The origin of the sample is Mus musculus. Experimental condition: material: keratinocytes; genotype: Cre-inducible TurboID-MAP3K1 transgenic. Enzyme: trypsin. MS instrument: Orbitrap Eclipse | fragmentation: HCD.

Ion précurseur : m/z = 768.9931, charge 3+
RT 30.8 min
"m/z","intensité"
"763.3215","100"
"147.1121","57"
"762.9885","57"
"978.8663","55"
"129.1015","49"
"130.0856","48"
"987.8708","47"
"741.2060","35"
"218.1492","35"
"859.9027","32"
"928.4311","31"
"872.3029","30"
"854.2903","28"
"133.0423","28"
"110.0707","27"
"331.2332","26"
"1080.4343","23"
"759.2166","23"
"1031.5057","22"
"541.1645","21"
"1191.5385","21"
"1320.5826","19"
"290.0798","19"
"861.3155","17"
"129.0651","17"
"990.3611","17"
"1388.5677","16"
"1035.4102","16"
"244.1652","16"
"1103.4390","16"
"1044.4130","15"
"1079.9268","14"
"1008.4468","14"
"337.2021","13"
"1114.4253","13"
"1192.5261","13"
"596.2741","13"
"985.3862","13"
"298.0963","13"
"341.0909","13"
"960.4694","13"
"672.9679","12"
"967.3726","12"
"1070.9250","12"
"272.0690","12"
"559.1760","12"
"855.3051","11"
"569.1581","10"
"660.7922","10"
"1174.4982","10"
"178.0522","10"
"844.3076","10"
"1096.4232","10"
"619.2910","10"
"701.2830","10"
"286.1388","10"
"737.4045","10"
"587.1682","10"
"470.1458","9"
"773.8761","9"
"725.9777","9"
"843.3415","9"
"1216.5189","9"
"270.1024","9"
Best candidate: EC[Carbamidomethyl]C[Carbamidomethyl]HGDLLEC[Carbamidomethyl]AD[Carbamidomethyl]DRADLAK
ID confidence: 35%
Alternative assignments: EC[Carbamidomethyl]C[Carbamidomethyl]HGDLLEC[Carbamidomethyl]ADD[Carbamidomethyl]RADLAK (prob. 30%); EC[Carbamidomethyl]C[Carbamidomethyl]HGDLLEC[Carbamidomethyl]ADDRAD[Carbamidomethyl]LAK (prob. 5%)
Precursor neutral mass: 2303.957 Da
Labelled peaks for the first candidate:
* 110.0707 = imm(H)
* 129.1015 = y1-18
* 130.0856 = y1-17
* 133.0423 = imm(C(cam))
* 147.1121 = y1
* 218.1492 = y2
* 270.1024 = internal C[Carbamidomethyl]H-28
* 272.0690 = b2-18
* 286.1388 = internal GDL
* 290.0798 = b2
* 298.0963 = internal C[Carbamidomethyl]H
* 331.2332 = y3
* 337.2021 = y6^2
* 470.1458 = internal C[Carbamidomethyl]HGD
* 559.1760 = a4
* 569.1581 = b4-18
* 587.1682 = b4
* 596.2741 = y10^2
* 619.2910 = y16^3
* 660.7922 = y11^2
* 725.9777 = y18^3
* 741.2060 = b6-18
* 759.2166 = b6
* 762.9885 = parent-18^3
* 763.3215 = parent-17^3
* 773.8761 = y13^2
* 844.3076 = a7
* 854.2903 = b7-18
* 859.9027 = y15^2
* 872.3029 = b7
* 928.4311 = y16^2
* 960.4694 = y8
* 967.3726 = b8-18
* 978.8663 = b16-18^2
* 985.3862 = b8
* 987.8708 = b16^2
* 1008.4468 = y17^2
* 1031.5057 = y9
* 1035.4102 = b17-18^2
* 1044.4130 = b17^2
* 1070.9250 = b18-18^2
* 1079.9268 = b18^2
* 1080.4343 = b18^2+i
* 1096.4232 = b9-18
* 1114.4253 = b9
* 1191.5385 = y10
* 1320.5826 = y11